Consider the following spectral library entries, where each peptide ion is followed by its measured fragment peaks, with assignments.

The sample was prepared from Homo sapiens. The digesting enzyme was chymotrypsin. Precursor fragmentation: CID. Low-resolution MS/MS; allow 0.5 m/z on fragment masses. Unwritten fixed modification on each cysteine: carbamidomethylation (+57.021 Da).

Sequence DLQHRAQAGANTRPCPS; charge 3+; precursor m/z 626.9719
[201.2, 0.100] "a2"
[425.3, 0.246] "b7²⁺"
[460.9, 0.289] "b8²⁺"
[489.4, 0.197] "b9²⁺"
[510.0, 0.162]
[518.2, 0.136]
[524.9, 0.287] "b10²⁺"
[545.3, 0.378]
[552.5, 0.103]
[560.1, 0.145]
[566.5, 0.238]
[582.3, 0.356]
[583.2, 0.103]
[588.7, 0.274] "y16³⁺"
[592.2, 0.173] "b16³⁺"
[606.0, 0.147]
[609.3, 0.449]
[610.3, 0.178]
[615.5, 0.375] "y12²⁺"
[616.6, 0.155]
[617.7, 0.258]
[618.5, 0.377]
[621.2, 0.435] "precursor-H2O³⁺"
[693.6, 0.320] "y13²⁺"
[710.6, 0.275] "b13²⁺"
[717.4, 0.182] "y6"
[748.3, 0.276]
[762.1, 1.000] "y14²⁺"
[763.0, 0.159]
[793.8, 0.642]
[817.7, 0.174]
[826.2, 0.528] "y15²⁺"
[831.4, 0.236] "y7"
[832.5, 0.217]
[839.1, 0.234] "b15²⁺"
[887.4, 0.115] "b16²⁺"
[888.4, 0.108]
[959.4, 0.178] "y9"
[960.5, 0.112] "y9 13C"
[1030.5, 0.110] "y10"
P(correct): 99%

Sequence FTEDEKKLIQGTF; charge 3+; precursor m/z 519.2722
[166.1, 0.132] "y1"
[176.1, 0.070]
[221.1, 0.097] "a2"
[249.1, 0.103] "b2"
[281.1, 0.197]
[452.3, 0.059] "y4"
[458.4, 0.107]
[464.4, 0.067]
[468.0, 0.082] "y8²⁺"
[476.1, 0.057]
[493.2, 0.118] "b4"
[498.2, 0.097]
[501.4, 0.160]
[503.1, 0.201]
[504.2, 0.083]
[507.7, 0.290]
[510.5, 0.249]
[513.5, 1.000] "precursor-H2O³⁺"
[532.5, 0.208] "y9²⁺"
[552.9, 0.095] "b9²⁺"
[583.7, 0.196]
[590.0, 0.082] "y10²⁺"
[598.9, 0.133]
[611.3, 0.071]
[617.0, 0.099] "b10²⁺"
[619.0, 0.113]
[620.3, 0.067]
[630.8, 0.067]
[637.4, 0.201]
[645.5, 0.194] "b11²⁺ or y11-H2O²⁺"
[654.3, 0.489] "y11²⁺"
[655.0, 0.405]
[678.5, 0.113] "y6"
[687.0, 0.379] "b12-H2O²⁺"
[688.0, 0.114]
[696.1, 0.924] "b12²⁺"
[697.0, 0.143]
[705.1, 0.488] "y12²⁺"
[705.9, 0.062]
[710.1, 0.122]
P(correct): 99%